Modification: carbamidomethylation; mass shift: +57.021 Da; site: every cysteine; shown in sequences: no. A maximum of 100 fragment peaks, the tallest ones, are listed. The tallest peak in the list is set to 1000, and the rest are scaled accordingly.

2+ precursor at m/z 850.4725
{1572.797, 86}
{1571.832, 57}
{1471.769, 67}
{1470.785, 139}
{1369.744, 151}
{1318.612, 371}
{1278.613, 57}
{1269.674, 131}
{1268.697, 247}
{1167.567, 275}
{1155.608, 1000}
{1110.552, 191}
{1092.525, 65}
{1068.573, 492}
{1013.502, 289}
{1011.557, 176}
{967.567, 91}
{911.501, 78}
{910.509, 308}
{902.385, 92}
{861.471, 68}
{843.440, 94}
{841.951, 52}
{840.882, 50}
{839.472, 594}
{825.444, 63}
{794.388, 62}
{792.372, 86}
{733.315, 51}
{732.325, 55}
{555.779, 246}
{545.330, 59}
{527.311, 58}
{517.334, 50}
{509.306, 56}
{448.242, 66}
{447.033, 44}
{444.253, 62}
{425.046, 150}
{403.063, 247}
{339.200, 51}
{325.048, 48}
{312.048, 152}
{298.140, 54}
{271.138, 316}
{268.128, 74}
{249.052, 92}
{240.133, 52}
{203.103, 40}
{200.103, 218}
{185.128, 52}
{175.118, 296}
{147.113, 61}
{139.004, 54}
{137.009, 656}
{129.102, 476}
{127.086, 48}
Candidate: KTTTLSGTAPAAGVAPTR [high]
Modified residues: none
Elemental formula: C72H126N22O25
Theoretical neutral mass: 1698.9264 Da
Error: +2.4 ppm
Matched intensity: 44%
Backbone bonds with an ion: 11 of 17
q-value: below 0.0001
Order not shown by the fragments: P10-V14, A15-T17
Peak identities: y13 at 1155.608, y9 at 839.472, y12 at 1068.573, y10 at 910.509, y1 at 175.118, y14 at 1268.697, internal-AAG at 200.103, y11 at 1011.557, y15 at 1369.744, y16 at 1470.785, b9 at 861.471, y4 at 444.253, b5 at 545.330, b5-H2O at 527.311, y17 at 1571.832, precursor-NH3++ at 841.951, internal-APA at 240.133, a5 at 517.334, internal-TT at 203.103

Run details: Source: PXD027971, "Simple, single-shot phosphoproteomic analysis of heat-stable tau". The study covers Macaca mulatta and Rattus norvegicus. The proteins had been digested by trypsin. Acquisition instrument: Q Exactive.